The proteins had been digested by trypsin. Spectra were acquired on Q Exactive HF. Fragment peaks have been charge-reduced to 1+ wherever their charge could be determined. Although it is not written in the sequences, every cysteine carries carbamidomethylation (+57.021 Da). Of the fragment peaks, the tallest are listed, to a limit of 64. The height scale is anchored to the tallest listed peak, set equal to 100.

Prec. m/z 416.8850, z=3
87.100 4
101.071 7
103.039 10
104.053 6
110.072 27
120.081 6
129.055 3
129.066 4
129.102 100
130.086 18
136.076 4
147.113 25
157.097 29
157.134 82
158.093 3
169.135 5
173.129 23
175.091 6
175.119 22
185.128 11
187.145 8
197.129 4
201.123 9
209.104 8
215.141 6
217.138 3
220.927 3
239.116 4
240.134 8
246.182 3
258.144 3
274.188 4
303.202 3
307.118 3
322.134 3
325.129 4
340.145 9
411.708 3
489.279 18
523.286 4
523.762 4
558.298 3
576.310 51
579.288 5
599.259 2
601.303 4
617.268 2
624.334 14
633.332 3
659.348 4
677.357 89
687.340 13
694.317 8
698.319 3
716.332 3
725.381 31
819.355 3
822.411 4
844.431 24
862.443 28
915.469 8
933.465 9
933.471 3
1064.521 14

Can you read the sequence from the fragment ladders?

The neutral mass is 1247.633 Da for the 3+ precursor at m/z 416.8850.

The y series goes from the C-terminus, and its starting value is water plus a proton (19.018):
y1 147.113: +128.095 = K
y2 246.182: +99.069 = V
y3 303.202: +57.020 = G
y5 523.286: +220.084 = a gap that may be G + Y (this step gives no order)
y6 624.334: +101.048 = T
y7 725.381: +101.047 = T
y8 862.443: +137.062 = H
y9 933.471: +71.028 = A
y10 1064.521: +131.050 = M
Last y ion to whole peptide (MH+): 184.12 = a gap that may be A + L/I (this step gives no order)

What the steps support is [184.12 Da]MAHTT[220.084 Da]GVK; they leave the rest open.

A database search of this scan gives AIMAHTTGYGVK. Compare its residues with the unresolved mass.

Gap 184.12 -> AI (184.121)
Gap 220.084 -> GY (220.085)
Calculated mass 1247.633 Da; observed 1247.633 Da.

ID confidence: 99%
What each peak is: y1 147.113, y2 246.182, y3 303.202, y5 523.286, y6 624.334, y7 725.381, y8 862.443, y9 933.471, y10 1064.521, b2 185.128, y1-H2O 129.102, y1-NH3 130.086, y8-H2O 844.431, y9-H2O 915.469, y10-H2O 2+ 523.762, a2 157.134, internal-MAH 340.145, imm. M 104.053, imm. H 110.072, imm. Y 136.076